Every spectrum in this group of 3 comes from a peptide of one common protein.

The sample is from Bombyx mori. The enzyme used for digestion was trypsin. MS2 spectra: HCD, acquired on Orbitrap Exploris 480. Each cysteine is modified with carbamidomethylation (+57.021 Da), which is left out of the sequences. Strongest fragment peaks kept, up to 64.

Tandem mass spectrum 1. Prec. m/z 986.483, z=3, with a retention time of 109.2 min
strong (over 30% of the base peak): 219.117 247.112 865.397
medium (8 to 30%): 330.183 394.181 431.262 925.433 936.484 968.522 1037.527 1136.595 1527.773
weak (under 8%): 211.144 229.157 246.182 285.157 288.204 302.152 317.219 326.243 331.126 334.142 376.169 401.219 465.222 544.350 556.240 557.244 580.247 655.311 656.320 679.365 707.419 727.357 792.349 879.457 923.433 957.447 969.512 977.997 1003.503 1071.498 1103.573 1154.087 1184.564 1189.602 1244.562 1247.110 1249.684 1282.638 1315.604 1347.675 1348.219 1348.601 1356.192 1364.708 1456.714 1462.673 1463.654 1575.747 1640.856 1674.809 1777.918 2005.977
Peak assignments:
219.117,a2
229.157,y2-NH3
246.182,y2
247.112,b2
285.157,internal NAV
317.219,y3
330.183,b3-CH4SO
331.126,internal TGGD
334.142,internal FAD
376.169,b3-H2O
394.181,b3
401.219,b4-CH4SO
431.262,y4
465.222,b4
544.350,y5
580.247,b5
707.419,y6
879.457,y8
936.484,y9
1003.503,y18(2+)
1037.527,y10
1103.573,y20(2+)
1136.595,y11
1154.087,y21(2+)
1189.602,y22(2+)
1247.110,y23(2+)
1249.684,y12
1282.638,y24(2+)
1347.675,y13-NH3
1364.708,y13
1527.773,y14
1575.747,b14-H2O
1640.856,y15
1777.918,y16
Likeliest peptide: M(ox)VFADATSINNHLYDLVTGGDYINAVK (firm)

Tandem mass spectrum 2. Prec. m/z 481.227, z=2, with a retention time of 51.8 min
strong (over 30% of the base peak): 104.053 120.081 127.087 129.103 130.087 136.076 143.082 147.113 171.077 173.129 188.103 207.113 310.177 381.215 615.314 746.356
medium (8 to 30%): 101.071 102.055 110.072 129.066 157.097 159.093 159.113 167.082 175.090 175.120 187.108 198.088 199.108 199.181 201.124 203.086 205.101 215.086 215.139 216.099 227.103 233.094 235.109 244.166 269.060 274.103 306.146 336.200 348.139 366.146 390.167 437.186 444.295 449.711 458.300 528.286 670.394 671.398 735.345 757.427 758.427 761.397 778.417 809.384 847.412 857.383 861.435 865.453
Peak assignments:
104.053,immonium M
120.081,immonium F
129.103,y1-H2O
130.087,y1-NH3
136.076,immonium Y
147.113,y1
188.103,a2
198.088,b2-H2O
216.099,b2
306.146,internal SFA
310.177,y2
348.139,internal MSF-H2O
366.146,internal MSF
381.215,y3
437.186,internal MSFA
528.286,y4
615.314,y5
746.356,y6
847.412,y7
Likeliest peptide: NTMSFAYK (firm)

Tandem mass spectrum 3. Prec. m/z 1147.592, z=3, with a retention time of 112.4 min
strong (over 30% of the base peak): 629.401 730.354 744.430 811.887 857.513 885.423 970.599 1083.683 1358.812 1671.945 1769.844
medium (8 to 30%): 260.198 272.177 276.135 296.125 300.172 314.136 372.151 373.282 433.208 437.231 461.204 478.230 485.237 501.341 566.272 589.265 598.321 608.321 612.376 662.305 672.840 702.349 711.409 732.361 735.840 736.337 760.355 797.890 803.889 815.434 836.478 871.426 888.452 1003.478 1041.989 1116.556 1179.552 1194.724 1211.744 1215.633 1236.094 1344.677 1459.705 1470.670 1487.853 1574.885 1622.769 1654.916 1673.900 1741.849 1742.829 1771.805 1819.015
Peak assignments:
260.198,y2
272.177,a2
276.135,internal FQ
296.125,internal PSE-H2O
300.172,b2
314.136,internal PSE
372.151,internal DQQ
373.282,y3
437.231,b3
461.204,internal FPSE
485.237,internal LDQQ
501.341,y4
566.272,b4
589.265,internal PSEFQ
608.321,b10(2+)
612.376,y5-NH3
629.401,y5
672.840,b11(2+)
702.349,internal PSEFQL
730.354,b12(2+)
732.361,a6
744.430,y6
760.355,b6
811.887,b13(2+)
836.478,y14(2+)
857.513,y7
871.426,b7-NH3
885.423,b14(2+)
888.452,b7
970.599,y8
1003.478,b8
1041.989,b17(2+)
1083.683,y9
1116.556,b9
1179.552,b19(2+)
1194.724,y10-NH3
1211.744,y10
1215.633,b10
1236.094,b20(2+)
1344.677,b11
1358.812,y11
1459.705,b12
1487.853,y12
1574.885,y13
1622.769,b13
1654.916,y14-NH3
1671.945,y14
1741.849,a14
1769.844,b14
1819.015,y15
Likeliest peptide: LWHEGHKDIVEDYFPSEFQLILDQQIIK (firm)

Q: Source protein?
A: 30K protein 14 (119628327, H9B447).

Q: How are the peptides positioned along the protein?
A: MVFADATSINNHLYDLVTGGDYINAVK (198-224), NTMSFAYK (252-259), LWHEGHKDIVEDYFPSEFQLILDQQIIK (260-287).

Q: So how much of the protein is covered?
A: 63/436 residues (14%).